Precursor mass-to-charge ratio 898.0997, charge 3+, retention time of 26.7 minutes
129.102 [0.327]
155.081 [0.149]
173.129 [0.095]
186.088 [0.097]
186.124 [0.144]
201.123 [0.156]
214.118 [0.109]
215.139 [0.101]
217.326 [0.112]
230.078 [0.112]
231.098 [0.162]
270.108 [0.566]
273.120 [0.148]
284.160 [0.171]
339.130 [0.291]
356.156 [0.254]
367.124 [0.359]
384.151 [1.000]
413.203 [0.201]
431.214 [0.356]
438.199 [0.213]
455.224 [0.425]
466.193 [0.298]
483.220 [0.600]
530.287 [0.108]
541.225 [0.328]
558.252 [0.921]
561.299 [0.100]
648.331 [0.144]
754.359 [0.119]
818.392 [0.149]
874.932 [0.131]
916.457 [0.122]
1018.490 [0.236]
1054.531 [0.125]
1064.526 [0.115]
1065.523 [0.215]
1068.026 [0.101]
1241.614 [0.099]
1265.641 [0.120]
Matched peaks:
- y6, 558.252
- b2 +VT, 201.123
- b4 +TE, 431.214
- b5 +V, 530.287
- b11, 1241.614
- b13++ +HE, 754.359
- b14++ +Q, 818.392
- b15++ +L, 874.932
- b18++ +TEG, 1018.490
- b19++ +V, 1068.026
- y6-NH3, 541.225
- b3-H2O, 284.160
- b4-H2O, 413.203
- b16-H2O++, 916.457
- a2, 173.129
- internal PGD, 270.108
- internal PGDN, 384.151
- internal PGDNV, 483.220
Sequence: VTTEVKSVEMHHEQLTEGVPGDNVG
Match probability: 0.90
Lower-ranked matches: none
PTMs: none | Share of listed intensity explained: 57% | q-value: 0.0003 | Termini: one end was not made by the enzyme | Order not fixed by the main ion series: V1-T2, T3-E4, K6-H11, H12-E13, T16-G18, P20-G25

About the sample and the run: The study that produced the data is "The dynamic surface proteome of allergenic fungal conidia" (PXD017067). The sample: organism: Alternaria alternata; material: resting conidia. The protease here was trypsin. For these measurements the instrument was Q Exactive.